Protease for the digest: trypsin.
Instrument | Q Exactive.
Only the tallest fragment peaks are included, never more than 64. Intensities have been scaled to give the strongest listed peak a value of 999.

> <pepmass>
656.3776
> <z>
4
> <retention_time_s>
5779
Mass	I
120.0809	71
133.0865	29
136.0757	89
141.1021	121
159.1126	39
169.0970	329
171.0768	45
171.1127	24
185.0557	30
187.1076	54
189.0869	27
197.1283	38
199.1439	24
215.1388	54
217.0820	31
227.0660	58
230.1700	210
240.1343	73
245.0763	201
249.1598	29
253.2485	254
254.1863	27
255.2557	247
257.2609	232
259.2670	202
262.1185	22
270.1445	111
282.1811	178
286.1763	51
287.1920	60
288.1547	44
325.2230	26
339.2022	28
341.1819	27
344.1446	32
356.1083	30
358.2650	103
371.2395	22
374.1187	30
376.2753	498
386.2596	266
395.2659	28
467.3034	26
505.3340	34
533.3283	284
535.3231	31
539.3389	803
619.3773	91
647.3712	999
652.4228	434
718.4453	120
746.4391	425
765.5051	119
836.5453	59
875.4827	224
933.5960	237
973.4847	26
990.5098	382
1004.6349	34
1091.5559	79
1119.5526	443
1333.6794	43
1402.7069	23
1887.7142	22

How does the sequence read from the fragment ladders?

The precursor appears at m/z 656.3776 with charge 4+; its neutral mass is 2621.481 Da.

y ladder (C-terminus first), start = water + proton (19.018):
y1 376.2753: +357.2575 = K(+229.16)
y2 539.3389: +163.0636 = Y
y3 652.4228: +113.0839 = L/I
y4 765.5051: +113.0823 = L/I
y5 836.5453: +71.0402 = A
y6 933.5960: +97.0507 = P
y7 1004.6349: +71.0389 = A
Gap between the last y ion and the whole peptide (MH+): 1617.85 = a stretch of undetermined residues

b ladder, starting at 1.007 for a proton, read from the N-terminus:
b1 287.1920: +286.1847 = G with the terminal +229.16
b2 386.2596: +99.0676 = V
b3 533.3283: +147.0687 = F
b4 647.3712: +114.0429 = N
b5 746.4391: +99.0679 = V
b6 875.4827: +129.0436 = E
b7 990.5098: +115.0271 = D
b8 1119.5526: +129.0428 = E
b10 1333.6794: +214.1268 = a gap that fits L/I + T (order open)

b 1333.6794 plus y 1004.6349 differs from the neutral mass plus two protons by 285.18 = a stretch of undetermined residues

From these steps alone: [TMT6plex]-GVFNVEDE[214.1268 Da][285.18 Da]APALLYK[TMT6plex]. Any L could be I.

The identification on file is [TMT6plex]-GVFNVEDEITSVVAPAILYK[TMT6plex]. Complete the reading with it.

IT accounts for the 214.1268 gap (calc. 214.132).
SVV accounts for the 285.18 gap (calc. 285.169).
Calculated mass 2621.472 Da; observed 2621.481 Da.

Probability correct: 0.99
What each peak is: 376.2753 [y1+ +K[TMT6plex]]; 539.3389 [y2+ +Y]; 652.4228 [y3+ +L]; 765.5051 [y4+ +I]; 836.5453 [y5+ +A]; 933.5960 [y6+ +P]; 467.3034 [y6++]; 1004.6349 [y7+ +A]; 287.1920 [b1+ +[TMT6plex]-G]; 386.2596 [b2+ +V]; 533.3283 [b3+ +F]; 647.3712 [b4+ +N]; 746.4391 [b5+ +V]; 875.4827 [b6+ +E]; 990.5098 [b7+ +D]; 1119.5526 [b8+ +E]; 1333.6794 [b10+ +IT]; 973.4847 [b7-NH3+]; 1402.7069 [b11-H2O+]; 358.2650 [a2+]; 505.3340 [a3+]; 619.3773 [a4+]; 718.4453 [a5+]; 1091.5559 [a8+]; 141.1021 [int. AP-CO]; 159.1126 [int. SV-CO]; 169.0970 [int. AP]; 171.0768 [int. TS-H2O]; 171.1127 [int. VA]; 187.1076 [int. SV]; 189.0869 [int. TS]; 197.1283 [int. IT-H2O]; 199.1439 [int. VV]; 215.1388 [int. IT]; 217.0820 [int. ED-CO]; 227.0660 [int. ED-H2O]; 240.1343 [int. APA]; 245.0763 [int. ED]; 262.1185 [int. FN]; 270.1445 [int. TSV-H2O]; 282.1811 [int. PAI]; 286.1763 [int. SVV]; 288.1547 [int. TSV]; 339.2022 [int. VAPA]; 344.1446 [int. VED]; 356.1083 [int. EDE-H2O]; 374.1187 [int. EDE]; 395.2659 [int. PAIL]; 120.0809 [imm. F]; 136.0757 [imm. Y]; 230.1700 [intact tag]